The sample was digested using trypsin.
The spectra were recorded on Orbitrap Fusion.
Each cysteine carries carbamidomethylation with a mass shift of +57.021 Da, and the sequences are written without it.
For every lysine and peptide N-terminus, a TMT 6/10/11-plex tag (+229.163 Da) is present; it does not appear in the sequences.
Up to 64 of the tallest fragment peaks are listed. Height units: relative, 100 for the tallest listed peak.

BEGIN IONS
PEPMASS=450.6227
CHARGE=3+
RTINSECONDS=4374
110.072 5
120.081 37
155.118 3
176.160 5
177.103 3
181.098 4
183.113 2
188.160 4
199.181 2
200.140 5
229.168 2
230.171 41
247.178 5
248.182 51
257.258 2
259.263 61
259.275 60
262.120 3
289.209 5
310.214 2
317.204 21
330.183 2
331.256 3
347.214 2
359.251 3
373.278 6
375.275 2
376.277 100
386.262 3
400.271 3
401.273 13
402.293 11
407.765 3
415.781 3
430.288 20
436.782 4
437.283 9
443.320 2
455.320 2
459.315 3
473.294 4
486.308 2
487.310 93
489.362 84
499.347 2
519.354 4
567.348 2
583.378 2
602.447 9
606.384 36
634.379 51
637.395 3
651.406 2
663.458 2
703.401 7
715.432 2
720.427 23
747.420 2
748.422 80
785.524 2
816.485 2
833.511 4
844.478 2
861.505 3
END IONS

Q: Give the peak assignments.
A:
m/z 120.08: F immonium
m/z 230.17: whole tag
m/z 262.12: FN internal
m/z 289.21: a1
m/z 317.20: b1
m/z 359.25: y1-17
m/z 376.28: y1
m/z 402.29: a2
m/z 430.29: b2
m/z 459.32: a3
m/z 487.31: b3
m/z 489.36: y2
m/z 602.45: y3
m/z 606.38: a4
m/z 634.38: b4
m/z 720.43: a5
m/z 748.42: b5
m/z 833.51: a6
m/z 844.48: b6-17
m/z 861.51: b6

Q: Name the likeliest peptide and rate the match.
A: SIGFNIIK (confidence 99%)

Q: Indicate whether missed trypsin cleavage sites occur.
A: Zero missed sites.

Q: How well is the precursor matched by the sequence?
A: The error is -1.6 ppm relative to the theoretical m/z of 450.6234.